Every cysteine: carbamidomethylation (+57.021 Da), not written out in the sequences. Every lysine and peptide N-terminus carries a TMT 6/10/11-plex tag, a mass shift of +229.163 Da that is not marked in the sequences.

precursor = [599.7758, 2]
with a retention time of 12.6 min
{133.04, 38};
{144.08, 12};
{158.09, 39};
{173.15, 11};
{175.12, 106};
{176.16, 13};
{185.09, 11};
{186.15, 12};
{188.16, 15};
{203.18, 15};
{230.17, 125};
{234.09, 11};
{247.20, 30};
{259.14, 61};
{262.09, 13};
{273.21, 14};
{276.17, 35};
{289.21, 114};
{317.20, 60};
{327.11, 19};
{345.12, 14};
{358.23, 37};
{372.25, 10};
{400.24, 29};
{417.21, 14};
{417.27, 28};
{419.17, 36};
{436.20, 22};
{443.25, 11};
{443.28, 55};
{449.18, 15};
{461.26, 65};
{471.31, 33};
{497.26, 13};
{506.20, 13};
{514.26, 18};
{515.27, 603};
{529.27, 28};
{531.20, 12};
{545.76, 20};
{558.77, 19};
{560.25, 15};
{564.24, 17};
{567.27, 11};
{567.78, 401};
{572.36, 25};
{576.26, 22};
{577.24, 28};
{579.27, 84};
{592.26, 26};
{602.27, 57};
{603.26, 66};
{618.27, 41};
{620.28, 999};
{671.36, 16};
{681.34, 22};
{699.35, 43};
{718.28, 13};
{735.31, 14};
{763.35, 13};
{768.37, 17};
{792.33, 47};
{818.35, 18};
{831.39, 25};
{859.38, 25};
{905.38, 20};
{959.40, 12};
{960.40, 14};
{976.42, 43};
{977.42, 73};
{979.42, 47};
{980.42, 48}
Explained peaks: 175.12 y1+, 276.17 y2+, 436.20 y3+, 620.28 y5+, 735.31 y6+, 317.20 b1+, 579.27 b3+, 763.35 b5+, 158.09 y1-NH3+, 259.14 y2-NH3+, 419.17 y3-NH3+, 506.20 y4-NH3+, 602.27 y5-H2O+, 603.26 y5-NH3+, 718.28 y6-NH3+, 818.35 y7-CH4SO+, 400.24 b2-CH4SO+, 515.27 b3-CH4SO+, 699.35 b5-CH4SO+, 859.38 b6-CH4SO+, 905.38 b6-H2O+, 289.21 a1+, 567.78 precursor-CH4SO++, 185.09 internal-PS, 234.09 internal-CT-CO, 262.09 internal-CT, 327.11 internal-PSC-H2O, 345.12 internal-PSC, 133.04 imm. C(cam), 230.17 intact tag
Best candidate: SM[Oxidation]DPSCTR
Match probability: 99%
Formula: C43[13C]4H80N13[15N]O18S2; Error: +4.1 ppm; Backbone bonds with an ion: 6 of 7; Source protein: Myeloid-associated differentiation marker (Myadm, O35682); Protein positions: 268-275; Stretches of unproven order: P4-S5

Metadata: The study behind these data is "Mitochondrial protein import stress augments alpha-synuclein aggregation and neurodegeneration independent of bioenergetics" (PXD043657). Derived from Mus musculus. The sample: material: spinal cord, Triton X-100 insoluble fraction; extract: 0.5% Triton X-100 insoluble fraction. Proteolysis: trypsin. Data acquired on Orbitrap Fusion Lumos.